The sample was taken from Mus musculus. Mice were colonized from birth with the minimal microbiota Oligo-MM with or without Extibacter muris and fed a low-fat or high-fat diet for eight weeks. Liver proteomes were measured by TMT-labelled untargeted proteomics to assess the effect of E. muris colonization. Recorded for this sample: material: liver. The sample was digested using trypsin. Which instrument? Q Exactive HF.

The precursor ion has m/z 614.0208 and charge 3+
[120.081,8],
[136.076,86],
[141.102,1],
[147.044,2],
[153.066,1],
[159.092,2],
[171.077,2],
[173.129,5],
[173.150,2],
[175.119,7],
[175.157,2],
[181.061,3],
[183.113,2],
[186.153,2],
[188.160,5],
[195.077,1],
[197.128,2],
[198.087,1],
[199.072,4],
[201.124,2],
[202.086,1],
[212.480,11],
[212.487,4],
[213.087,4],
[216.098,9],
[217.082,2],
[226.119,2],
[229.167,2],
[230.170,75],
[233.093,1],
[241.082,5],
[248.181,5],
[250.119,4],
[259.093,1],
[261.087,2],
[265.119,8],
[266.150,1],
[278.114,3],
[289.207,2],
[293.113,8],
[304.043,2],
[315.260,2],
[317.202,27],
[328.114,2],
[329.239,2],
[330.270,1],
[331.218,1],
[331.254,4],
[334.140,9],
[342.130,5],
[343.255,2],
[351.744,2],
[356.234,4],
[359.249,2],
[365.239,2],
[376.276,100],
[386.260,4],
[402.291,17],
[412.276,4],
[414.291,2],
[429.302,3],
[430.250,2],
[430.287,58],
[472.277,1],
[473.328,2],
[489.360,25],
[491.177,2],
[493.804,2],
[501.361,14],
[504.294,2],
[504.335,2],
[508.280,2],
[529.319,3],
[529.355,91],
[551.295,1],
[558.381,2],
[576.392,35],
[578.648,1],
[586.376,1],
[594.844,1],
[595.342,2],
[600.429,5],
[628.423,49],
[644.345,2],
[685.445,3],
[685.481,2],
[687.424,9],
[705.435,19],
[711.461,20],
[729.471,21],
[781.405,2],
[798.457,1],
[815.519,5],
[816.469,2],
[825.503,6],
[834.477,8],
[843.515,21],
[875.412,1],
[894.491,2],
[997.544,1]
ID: [+229.1629]-SIVVTNYEESIK[+229.1629] (prob. 99%)
Modifications: a TMT 6/10/11-plex tag on the N-terminus and a TMT 6/10/11-plex tag on K12
Chemical formula: C77[13C]8H140N16[15N]2O26
Calculated monoisotopic mass: 1839.0395 Da
Precursor error: +0.6 ppm
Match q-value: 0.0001
From protein: 4-hydroxyphenylpyruvate dioxygenase (Hpd, P49429)
Position in protein: 226-237
Organism: Mus musculus
Measured neutral mass: 1839.041 Da
Order not fixed by the main ion series: none
Peak annotations:
- 136.076: Y immonium
- 173.129: internal-VT-CO
- 183.113: internal-VT-H2O
- 198.087: internal-TN-H2O
- 199.072: internal-ES-H2O
- 201.124: internal-VT
- 216.098: internal-TN
- 217.082: internal-ES
- 230.170: cleaved tag
- 241.082: internal-EE-H2O
- 250.119: internal-NY-CO
- 259.093: internal-EE
- 265.119: internal-YE-CO
- 278.114: internal-NY
- 289.207: a1
- 293.113: internal-YE
- 317.202: b1
- 359.249: y1-NH3
- 376.276: y1
- 402.291: a2
- 412.276: b2-H2O
- 430.287: b2
- 489.360: y2
- 501.361: a3
- 529.355: b3
- 558.381: y3-H2O
- 576.392: y3
- 600.429: a4
- 628.423: b4
- 687.424: y4-H2O
- 705.435: y4
- 711.461: b5-H2O
- 729.471: b5
- 815.519: a6
- 816.469: y5-H2O
- 825.503: b6-H2O
- 834.477: y5
- 843.515: b6
- 997.544: y6